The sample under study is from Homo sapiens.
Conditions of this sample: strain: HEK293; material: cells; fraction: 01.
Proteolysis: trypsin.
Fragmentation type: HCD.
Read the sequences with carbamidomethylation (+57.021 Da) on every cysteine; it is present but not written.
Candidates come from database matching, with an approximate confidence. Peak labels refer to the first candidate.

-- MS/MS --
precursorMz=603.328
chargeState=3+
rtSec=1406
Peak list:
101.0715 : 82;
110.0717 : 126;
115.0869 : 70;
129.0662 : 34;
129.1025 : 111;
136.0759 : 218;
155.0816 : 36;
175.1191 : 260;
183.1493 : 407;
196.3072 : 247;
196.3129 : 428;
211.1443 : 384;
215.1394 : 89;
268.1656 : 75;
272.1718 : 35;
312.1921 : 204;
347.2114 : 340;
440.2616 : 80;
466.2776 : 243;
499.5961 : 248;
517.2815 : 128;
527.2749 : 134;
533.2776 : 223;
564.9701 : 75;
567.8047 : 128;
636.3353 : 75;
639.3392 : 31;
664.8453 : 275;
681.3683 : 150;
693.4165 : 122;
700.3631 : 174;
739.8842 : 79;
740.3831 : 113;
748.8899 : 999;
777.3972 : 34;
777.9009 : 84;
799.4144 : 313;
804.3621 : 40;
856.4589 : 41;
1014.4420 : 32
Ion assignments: 748.8899 [y15++]; 183.1493 [a2]; 211.1443 [b2]; 347.2114 [y6++]; 799.4144 [y16++]; 664.8453 [y13++]; 175.1191 [y1]; 499.5961 [y15+++]; 533.2776 [y16+++]; 312.1921 [b3]; 700.3631 [y14++]; 567.8047 [y11++]; 517.2815 [y10++]; 110.0717 [imm. H]; 693.4165 [y6]; 740.3831 [y15-NH3++]; 215.1394 [internal LT]; 101.0715 [internal AG-CO]; 440.2616 [y4]; 739.8842 [y15-H2O++]; 636.3353 [y12++]; 155.0816 [internal GP]; 129.0662 [internal AG]
What it could be:
  PLTPAGHTGGPEPRPPAR, firm, 99%
Molecular formula: C79H126N26O23
Intensity explained: 71%
Source protein: BSD domain-containing protein 1 (BSDC1, Q9NW68)
Protein positions: 336-353
Observed mass: 1806.962 Da